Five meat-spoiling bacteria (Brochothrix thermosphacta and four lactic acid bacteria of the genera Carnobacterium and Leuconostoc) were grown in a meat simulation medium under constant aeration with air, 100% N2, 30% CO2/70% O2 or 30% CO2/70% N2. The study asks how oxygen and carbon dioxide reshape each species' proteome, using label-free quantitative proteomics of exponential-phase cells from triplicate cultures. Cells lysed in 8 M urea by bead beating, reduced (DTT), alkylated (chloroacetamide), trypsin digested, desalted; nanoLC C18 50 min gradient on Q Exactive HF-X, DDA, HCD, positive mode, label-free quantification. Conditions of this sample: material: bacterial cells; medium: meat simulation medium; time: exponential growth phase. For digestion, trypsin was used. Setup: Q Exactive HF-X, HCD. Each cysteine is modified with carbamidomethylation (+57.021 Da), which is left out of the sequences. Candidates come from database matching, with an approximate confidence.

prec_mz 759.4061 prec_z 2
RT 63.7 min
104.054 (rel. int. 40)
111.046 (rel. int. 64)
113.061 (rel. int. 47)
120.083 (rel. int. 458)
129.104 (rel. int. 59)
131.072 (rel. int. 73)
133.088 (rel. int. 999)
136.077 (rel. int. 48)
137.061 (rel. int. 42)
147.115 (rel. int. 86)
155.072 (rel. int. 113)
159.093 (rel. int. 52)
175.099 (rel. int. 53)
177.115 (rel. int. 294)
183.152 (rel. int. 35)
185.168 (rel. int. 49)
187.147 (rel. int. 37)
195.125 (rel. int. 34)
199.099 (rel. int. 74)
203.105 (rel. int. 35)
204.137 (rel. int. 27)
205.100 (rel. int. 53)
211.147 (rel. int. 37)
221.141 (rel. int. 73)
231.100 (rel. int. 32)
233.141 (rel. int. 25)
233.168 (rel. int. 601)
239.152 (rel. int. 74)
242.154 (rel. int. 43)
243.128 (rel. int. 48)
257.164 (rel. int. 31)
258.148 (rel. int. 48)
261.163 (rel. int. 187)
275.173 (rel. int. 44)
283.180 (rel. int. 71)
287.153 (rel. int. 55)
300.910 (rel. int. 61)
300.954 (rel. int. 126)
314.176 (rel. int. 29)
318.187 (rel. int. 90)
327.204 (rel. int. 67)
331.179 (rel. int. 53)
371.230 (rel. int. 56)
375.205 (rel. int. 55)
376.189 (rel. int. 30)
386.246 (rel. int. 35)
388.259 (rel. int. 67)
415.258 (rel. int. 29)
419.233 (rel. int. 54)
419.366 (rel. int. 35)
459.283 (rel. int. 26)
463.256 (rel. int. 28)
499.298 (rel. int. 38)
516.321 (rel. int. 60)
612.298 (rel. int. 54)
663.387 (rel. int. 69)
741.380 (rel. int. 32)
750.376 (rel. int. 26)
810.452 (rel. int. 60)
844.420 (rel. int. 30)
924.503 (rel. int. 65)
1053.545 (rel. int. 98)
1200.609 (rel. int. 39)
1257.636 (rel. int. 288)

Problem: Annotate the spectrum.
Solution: y(1) +K 147.12 | y(2) +Q 275.17 | y(3) +L 388.26 | y(4) +Q 516.32 | y(5) +F 663.39 | y(6) +F 810.45 | y(7) +N 924.50 | y(8) +E 1053.55 | y(9) +F 1200.61 | y(10) +G 1257.64 | b(2) +FI 261.16 | b(3) +G 318.19 | y(1)-H2O 129.10 | y(2)-H2O 257.16 | y(2)-NH3 258.15 | y(3)-NH3 371.23 | y(4)-NH3 499.30 | a(2) 233.17 | int GF 205.10 | int QL 242.15 | Imm-F 120.08

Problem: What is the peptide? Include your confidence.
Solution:
1. FIGFENFFQLQK (0.99)

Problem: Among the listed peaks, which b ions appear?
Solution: b2 and b3.